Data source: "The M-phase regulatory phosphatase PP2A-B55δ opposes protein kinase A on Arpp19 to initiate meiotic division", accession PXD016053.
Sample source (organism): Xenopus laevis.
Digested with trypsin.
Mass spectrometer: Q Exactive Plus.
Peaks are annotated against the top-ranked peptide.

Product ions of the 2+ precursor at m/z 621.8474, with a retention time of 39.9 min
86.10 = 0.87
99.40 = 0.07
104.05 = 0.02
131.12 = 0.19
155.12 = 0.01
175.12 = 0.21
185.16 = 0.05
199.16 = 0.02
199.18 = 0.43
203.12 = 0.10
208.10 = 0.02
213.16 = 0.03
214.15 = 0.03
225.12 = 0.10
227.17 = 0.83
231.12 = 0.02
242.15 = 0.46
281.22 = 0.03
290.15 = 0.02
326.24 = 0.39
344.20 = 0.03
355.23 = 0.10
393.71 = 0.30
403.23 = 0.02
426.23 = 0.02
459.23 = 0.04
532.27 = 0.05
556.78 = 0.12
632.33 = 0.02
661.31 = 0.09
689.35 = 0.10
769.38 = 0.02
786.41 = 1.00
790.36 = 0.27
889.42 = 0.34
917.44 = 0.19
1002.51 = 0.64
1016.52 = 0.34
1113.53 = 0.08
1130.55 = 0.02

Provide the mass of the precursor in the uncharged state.
Evaluating 2 × (m/z − 1.00728) gives 1241.680 Da.

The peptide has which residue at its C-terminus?
Residue: arginine (R).

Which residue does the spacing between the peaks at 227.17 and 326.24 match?
For a gap of 99.07, the match is valine (V), with residue mass 99.07.

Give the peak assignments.
175.12 y1 +R, 632.33 y6, 689.35 y7 +G, 786.41 y8 +P, 393.71 y8^2, 917.44 y9 +M, 459.23 y9^2, 1016.52 y10 +V, 227.17 b2 +II, 326.24 b3 +V, 769.38 y8-NH3, 199.18 a2, 185.16 int(IV-CO), 203.12 int(VM-CO), 213.16 int(IV), 231.12 int(VM), 344.20 int(IVM), 86.10 imm L/I, 104.05 imm M

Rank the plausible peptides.
IIVMPGGGITER
Certainty: 99%

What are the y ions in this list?
y1, y6, y7, y8, y9 and y10.

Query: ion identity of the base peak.
The ion y8 accounts for m/z 786.41: the last 8 residues (PGGGITER), charge 1+.